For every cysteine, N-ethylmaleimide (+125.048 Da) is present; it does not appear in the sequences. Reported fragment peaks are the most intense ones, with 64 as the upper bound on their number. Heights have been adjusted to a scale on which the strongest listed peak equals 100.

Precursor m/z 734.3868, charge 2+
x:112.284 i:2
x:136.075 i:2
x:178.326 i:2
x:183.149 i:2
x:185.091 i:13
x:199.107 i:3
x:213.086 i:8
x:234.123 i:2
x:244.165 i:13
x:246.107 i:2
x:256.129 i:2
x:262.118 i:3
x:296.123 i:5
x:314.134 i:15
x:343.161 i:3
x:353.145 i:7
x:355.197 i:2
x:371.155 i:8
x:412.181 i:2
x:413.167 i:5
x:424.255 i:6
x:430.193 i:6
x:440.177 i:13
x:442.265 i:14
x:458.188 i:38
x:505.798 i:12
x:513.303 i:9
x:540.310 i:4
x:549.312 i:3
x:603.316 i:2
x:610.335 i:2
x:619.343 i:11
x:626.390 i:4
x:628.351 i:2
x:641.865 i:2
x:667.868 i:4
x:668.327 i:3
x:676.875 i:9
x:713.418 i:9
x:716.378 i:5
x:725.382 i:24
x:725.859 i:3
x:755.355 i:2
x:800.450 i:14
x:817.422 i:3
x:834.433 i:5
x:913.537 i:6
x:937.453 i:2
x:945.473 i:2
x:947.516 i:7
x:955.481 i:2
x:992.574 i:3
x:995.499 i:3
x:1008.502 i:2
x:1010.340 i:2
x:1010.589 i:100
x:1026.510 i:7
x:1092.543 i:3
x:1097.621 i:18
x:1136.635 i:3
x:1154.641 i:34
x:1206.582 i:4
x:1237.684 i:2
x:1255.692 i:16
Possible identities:
  DPTGSPLSSLAPTPK	confident, 99%
Formula: C64H106N16O23
Calculated mass: 1466.7617 Da
Share of listed intensity explained: 88%
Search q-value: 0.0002
Interpreted peaks:
mz,ion
185.091,a2
199.107,PT internal
213.086,b2
244.165,y2
246.107,TGS internal
256.129,PTG internal
296.123,b3-H2O
314.134,b3
343.161,a4
353.145,b4-H2O
355.197,GSPL internal
371.155,b4
424.255,y4-H2O
430.193,a5
440.177,b5-H2O
442.265,y4
458.188,b5
505.798,y10²⁺
513.303,y5
540.310,y11-H2O²⁺
549.312,y11²⁺
619.343,y13-H2O²⁺
626.390,y6
628.351,y13²⁺
667.868,y14-H2O²⁺
668.327,b7
676.875,y14²⁺
713.418,y7
725.382,prec-H2O²⁺
755.355,b8
800.450,y8
913.537,y9
937.453,b10-H2O
955.481,b10
992.574,y10-H2O
1008.502,b11-H2O
1010.589,y10
1026.510,b11
1097.621,y11
1136.635,y12-H2O
1154.641,y12
1237.684,y13-H2O
1255.692,y13

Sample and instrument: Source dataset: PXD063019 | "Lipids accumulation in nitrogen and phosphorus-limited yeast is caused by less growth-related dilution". Species in the dataset: Yarrowia lipolytica and Rhodotorula toruloides. The sample: strain: IFO0880; material: cells; method: label-free data-dependent acquisition, Orbitrap Fusion Lumos. enzyme=trypsin. Fragmentation mode: HCD.